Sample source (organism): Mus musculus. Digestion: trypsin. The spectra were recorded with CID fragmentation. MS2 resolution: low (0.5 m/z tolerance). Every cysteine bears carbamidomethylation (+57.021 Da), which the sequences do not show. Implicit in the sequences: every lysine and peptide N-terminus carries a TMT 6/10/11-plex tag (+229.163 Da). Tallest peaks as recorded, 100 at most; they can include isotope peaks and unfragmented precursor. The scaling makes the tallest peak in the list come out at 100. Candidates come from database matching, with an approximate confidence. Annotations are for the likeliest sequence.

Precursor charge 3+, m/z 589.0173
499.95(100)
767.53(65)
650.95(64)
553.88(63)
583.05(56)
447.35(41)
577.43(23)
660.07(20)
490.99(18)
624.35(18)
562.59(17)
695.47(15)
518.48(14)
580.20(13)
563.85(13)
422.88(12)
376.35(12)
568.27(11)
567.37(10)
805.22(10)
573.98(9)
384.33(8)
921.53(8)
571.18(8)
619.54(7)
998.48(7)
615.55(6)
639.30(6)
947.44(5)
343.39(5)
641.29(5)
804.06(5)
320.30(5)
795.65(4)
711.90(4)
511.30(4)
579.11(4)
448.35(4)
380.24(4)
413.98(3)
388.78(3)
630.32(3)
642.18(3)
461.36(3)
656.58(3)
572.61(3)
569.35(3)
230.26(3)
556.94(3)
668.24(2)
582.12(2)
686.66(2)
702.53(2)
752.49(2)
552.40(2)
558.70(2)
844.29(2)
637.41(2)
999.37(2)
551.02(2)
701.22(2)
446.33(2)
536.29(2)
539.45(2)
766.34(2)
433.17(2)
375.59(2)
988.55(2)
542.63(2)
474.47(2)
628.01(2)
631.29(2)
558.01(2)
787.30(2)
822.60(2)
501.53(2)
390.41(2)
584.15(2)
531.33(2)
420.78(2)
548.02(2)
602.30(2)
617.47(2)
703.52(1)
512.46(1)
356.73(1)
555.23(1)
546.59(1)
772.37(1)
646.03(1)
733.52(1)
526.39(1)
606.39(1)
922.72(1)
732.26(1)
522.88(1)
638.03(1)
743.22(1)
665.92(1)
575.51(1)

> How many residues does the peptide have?
It contains 13 residues.

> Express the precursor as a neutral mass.
Evaluating 3 × (m/z − 1.00728) gives 1764.030 Da.

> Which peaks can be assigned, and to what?
343.39 [b1], 376.35 [y1], 384.33 [b5++], 422.88 [y6++], 447.35 [y2], 448.35 [y2 13C], 461.36 [b7++], 490.99 [y8-H2O++], 499.95 [y8++], 518.48 [y3], 563.85 [y9++], 573.98 [b9++], 583.05 [prec-H2O+++], 624.35 [b10++], 650.95 [b11-H2O++], 660.07 [b11++], 695.47 [b12++], 767.53 [b5], 921.53 [b7], 922.72 [b7 13C]

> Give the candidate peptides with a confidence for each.
LPAQQPGPQTAAK (near certain, 99%)

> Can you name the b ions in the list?
b1, b5, b7, b9, b10, b11 and b12.